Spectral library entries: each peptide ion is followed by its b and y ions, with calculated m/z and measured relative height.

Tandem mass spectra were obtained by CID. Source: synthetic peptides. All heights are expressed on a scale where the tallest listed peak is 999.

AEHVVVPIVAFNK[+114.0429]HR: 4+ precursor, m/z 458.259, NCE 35
277.662(20) y3++
318.179(100) b6++
329.182(30) y7+++
366.706(170) b7++
399.228(999) y9+++
408.217(30) y5++
423.248(70) b8++
432.251(40) y10+++
437.214(20) b4
443.736(110) y6++
472.782(30) b9++
493.270(290) y7++
508.300(10) b10++
536.283(90) b5
543.983(10) y13+++
549.812(90) y8++
598.338(579) y9++
635.351(200) b6
638.856(20) b12++
845.488(10) b8

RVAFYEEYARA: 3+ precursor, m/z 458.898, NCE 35
159.100(10) y3++
240.632(130) y4++
246.156(120) y2
256.177(20) b2
305.153(160) y5++
317.193(470) y3
319.176(150) b5++
327.214(80) b3
369.674(170) y6++
383.698(380) b6++
448.219(879) b7++
451.206(90) y7++
474.282(380) b4
480.257(719) y4
524.740(40) y8++
529.751(330) b8++
560.259(60) y9++
565.269(180) b9++
609.299(589) y5
637.346(330) b5
643.320(999) b10++
738.342(90) y6
766.388(200) b6
895.431(120) b7

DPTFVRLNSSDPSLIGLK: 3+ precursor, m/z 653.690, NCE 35
213.087(50) b2
314.135(110) b3
317.218(40) y3
364.239(410) y7++
415.232(30) b7++
421.753(60) y8++
430.302(50) y4
461.203(100) b4
465.269(20) y9++
472.253(110) b8++
508.785(20) y10++
515.769(80) b9++
543.386(30) y5
559.285(70) b10++
560.271(80) b5
565.806(70) y11++
616.799(400) b11++
622.348(50) y12++
630.419(70) y6
700.399(240) y13++
716.373(40) b6
727.471(619) y7
749.933(999) y14++
765.383(30) b14++
821.925(20) b15++
823.467(739) y15++
829.457(30) b7
842.498(210) y8
850.436(30) b16++
873.991(549) y16++
906.978(40) b17++
929.530(130) y9
943.500(40) b8
1016.562(60) y10
1030.532(20) b9
1117.564(20) b10
1130.605(20) y11
1232.591(30) b11

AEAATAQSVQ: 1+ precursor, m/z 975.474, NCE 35
343.161(10) b4
444.209(30) b5
461.235(131) y4
515.246(91) b6
532.273(91) y5
633.320(91) y6
643.305(232) b7
704.357(71) y7
730.337(232) b8
775.394(131) y8
829.405(999) b9

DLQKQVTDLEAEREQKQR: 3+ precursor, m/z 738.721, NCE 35
229.118(20) b2
357.177(40) b3
422.741(90) y6++
485.272(20) b4
487.262(20) y7++
522.781(160) y8++
559.331(40) y4
587.302(30) y9++
613.330(70) b5
643.844(809) y10++
685.844(20) b12++
701.358(90) y11++
712.399(50) b6
751.882(430) y12++
801.416(619) y13++
813.446(20) b7
828.415(40) b14++
844.475(20) y6
865.445(939) y14++
928.473(110) b8
929.492(999) y15++
956.492(50) b16++
993.522(230) y16++
1020.521(90) b17++
1044.554(10) y8
1170.600(10) b10
1286.681(10) y10

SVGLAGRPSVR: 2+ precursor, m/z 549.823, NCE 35
175.119(355) y1
187.108(166) b2
244.129(322) b3
274.187(33) y2
307.690(33) y5++
336.201(44) y6++
357.213(67) b4
361.219(33) y3
369.716(22) b8++
371.720(44) y7++
413.233(22) b9++
428.250(189) b5
456.772(300) y9++
458.272(999) y4
462.767(22) b10++
485.272(67) b6
506.307(89) y10++
614.373(22) y5
641.373(599) b7
671.395(111) y6
738.426(55) b8
742.432(133) y7
825.458(67) b9
855.516(22) y8
912.537(89) y9
924.526(855) b10

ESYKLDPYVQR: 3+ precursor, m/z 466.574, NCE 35
175.119(40) y1
201.627(100) y3++
283.158(20) y4++
303.178(340) y2
331.685(999) y5++
368.679(20) b6++
389.198(130) y6++
402.246(789) y3
445.740(90) y7++
498.737(10) b8++
509.788(80) y8++
548.271(20) b9++
565.309(110) y4
591.319(40) y9++
662.362(310) y5
736.351(20) b6